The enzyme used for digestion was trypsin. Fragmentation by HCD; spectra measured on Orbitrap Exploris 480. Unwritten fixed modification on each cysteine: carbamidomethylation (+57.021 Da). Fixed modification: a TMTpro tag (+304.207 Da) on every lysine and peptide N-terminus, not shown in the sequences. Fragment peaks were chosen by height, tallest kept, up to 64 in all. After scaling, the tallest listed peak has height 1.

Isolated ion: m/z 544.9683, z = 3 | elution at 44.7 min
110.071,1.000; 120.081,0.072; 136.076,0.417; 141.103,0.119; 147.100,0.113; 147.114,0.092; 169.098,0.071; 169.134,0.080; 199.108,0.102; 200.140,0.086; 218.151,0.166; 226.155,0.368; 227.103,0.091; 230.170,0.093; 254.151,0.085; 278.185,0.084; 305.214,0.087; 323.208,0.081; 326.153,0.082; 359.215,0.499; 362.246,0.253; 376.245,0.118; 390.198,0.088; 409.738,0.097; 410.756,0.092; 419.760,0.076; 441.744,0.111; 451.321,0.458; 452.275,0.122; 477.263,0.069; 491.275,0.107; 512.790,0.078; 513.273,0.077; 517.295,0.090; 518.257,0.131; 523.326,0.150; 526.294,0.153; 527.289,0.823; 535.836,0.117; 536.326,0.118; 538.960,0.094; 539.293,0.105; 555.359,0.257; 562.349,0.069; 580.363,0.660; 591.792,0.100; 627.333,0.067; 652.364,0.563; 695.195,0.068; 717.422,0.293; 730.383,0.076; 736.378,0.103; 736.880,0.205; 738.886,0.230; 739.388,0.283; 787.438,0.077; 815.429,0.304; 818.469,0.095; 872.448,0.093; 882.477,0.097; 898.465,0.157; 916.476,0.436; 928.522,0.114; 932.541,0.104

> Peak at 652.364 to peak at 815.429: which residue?
Delta = 163.065; match: tyrosine (Y) (residue mass 163.063).

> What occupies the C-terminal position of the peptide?
Lysine (K)

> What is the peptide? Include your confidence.
FAEYTHEK 99%

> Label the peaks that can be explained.
110.071 immonium H, 580.363 y2+, 652.364 b3+, 359.215 y3++, 451.321 y1+, 916.476 b5+, 136.076 immonium Y, 815.429 b4+, 717.422 y3+, 898.465 b5-H2O+, 523.326 b2+, 491.275 y5++, 539.293 p-NH3+++, 591.792 b7++, 409.738 y4++, 818.469 y4+, 538.960 p-H2O+++, 305.214 tag ion, 787.438 a4+, 120.081 immonium F, 562.349 y2-H2O+

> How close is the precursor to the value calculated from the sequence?
m/z (calc) = 544.9674; error = +1.6 ppm.

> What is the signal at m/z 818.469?
That's y4+ at m/z 818.469, in other words the last 4 residues (THEK), charge 1+.

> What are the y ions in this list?
y1, y2, y3, y4 and y5.